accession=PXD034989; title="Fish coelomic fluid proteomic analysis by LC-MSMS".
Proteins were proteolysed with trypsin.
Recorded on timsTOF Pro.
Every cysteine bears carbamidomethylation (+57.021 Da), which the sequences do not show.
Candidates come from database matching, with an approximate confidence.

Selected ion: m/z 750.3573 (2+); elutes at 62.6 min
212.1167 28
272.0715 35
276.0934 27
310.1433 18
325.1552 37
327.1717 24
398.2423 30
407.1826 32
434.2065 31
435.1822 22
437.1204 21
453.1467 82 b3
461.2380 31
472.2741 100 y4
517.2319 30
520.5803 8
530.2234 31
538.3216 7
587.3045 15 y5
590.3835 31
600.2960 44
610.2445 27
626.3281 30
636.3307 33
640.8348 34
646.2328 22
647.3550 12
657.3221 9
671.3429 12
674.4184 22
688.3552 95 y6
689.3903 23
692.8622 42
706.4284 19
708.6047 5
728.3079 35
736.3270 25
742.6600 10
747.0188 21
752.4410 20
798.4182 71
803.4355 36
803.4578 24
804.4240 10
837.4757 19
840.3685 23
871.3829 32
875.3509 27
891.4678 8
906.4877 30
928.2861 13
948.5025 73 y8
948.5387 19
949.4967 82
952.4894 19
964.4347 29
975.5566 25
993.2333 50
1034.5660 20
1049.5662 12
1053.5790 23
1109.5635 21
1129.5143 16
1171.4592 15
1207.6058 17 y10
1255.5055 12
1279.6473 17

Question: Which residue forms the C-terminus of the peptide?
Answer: Lysine (K).

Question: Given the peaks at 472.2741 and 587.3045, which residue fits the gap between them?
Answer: The difference is 115.0304, which corresponds to aspartate (D), residue mass 115.0269.

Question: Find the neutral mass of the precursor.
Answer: 1498.700 Da [(m/z − 1.00728) × 2].

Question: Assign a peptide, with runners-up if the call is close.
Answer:
  YECVFLTDPEVK (confidence 99%)

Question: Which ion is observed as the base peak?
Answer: m/z 472.2741 is y4: the last 4 residues (PEVK), charge 1+.

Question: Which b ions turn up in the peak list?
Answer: b3.

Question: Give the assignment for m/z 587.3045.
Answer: The peak at m/z 587.3045 comes from y5, that is, the last 5 residues (DPEVK), charge 1+.

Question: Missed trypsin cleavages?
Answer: Zero.